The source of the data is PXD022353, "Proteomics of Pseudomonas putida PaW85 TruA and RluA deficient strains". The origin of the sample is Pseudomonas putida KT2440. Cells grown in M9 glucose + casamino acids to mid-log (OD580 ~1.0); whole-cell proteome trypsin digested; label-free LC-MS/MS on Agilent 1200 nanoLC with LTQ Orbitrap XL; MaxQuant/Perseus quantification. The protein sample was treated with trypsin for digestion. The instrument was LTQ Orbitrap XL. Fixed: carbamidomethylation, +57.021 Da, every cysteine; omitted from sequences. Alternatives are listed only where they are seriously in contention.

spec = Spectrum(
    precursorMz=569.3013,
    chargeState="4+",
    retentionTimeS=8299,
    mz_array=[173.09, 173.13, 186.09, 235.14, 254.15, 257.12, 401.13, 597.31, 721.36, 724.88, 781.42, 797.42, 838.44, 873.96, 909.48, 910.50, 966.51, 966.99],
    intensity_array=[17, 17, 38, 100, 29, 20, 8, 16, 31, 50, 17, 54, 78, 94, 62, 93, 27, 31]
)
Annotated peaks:
173.09: b2+
186.09: internal AN
254.15: b3-H2O+
257.12: internal ANA
724.88: y12++
781.42: y13++
838.44: y14++
873.96: y15++
909.48: y16++
966.51: y17++
Rank 1: ATVANAANLAAFEERRAELEK - 90%
Chemical formula: C97H160N30O33; Monoisotopic mass: 2273.1764 Da; Share of listed intensity explained: 55%; From protein: Large ribosomal subunit protein bL9 (rplI, Q88DF1); Position in protein: 36-56; Measured neutral mass: 2273.176 Da; Residues the ladder does not order: A1-T2, V3-A4, A10-K21